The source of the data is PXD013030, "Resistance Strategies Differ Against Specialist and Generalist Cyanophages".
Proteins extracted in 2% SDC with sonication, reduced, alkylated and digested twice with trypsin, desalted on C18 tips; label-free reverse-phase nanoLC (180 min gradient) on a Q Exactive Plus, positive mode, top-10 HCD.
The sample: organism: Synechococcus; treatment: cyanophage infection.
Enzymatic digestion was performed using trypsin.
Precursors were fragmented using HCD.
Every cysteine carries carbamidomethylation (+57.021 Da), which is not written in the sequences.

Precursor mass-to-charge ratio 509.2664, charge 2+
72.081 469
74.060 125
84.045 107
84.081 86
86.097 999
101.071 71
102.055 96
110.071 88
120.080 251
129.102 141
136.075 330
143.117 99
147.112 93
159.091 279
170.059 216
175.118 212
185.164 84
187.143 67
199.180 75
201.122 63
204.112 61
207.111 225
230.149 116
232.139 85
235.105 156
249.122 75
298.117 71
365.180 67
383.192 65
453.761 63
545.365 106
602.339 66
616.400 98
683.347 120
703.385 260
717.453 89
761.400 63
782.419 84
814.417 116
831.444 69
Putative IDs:
- WQTWLQR (confidence 99%)
Modifications: none; Chemical formula: C48H68N14O11; Calculated monoisotopic mass: 1016.5192 Da; Precursor error: -0.9 ppm; Explained intensity: 40%; Bonds covered: 4 of 6; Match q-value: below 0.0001; Residues the ladder does not order: W4-Q6
Fragment annotation:
ion	m/z
Imm-T	74.060
Imm-Q-NH3	84.045
Imm-L/I	86.097
Imm-Q	101.071
Imm-W	159.091
y(1)	175.118
b(2)-NH3	298.117
y(4)	602.339
y(5)	703.385
y(6)-NH3	814.417
y(6)	831.444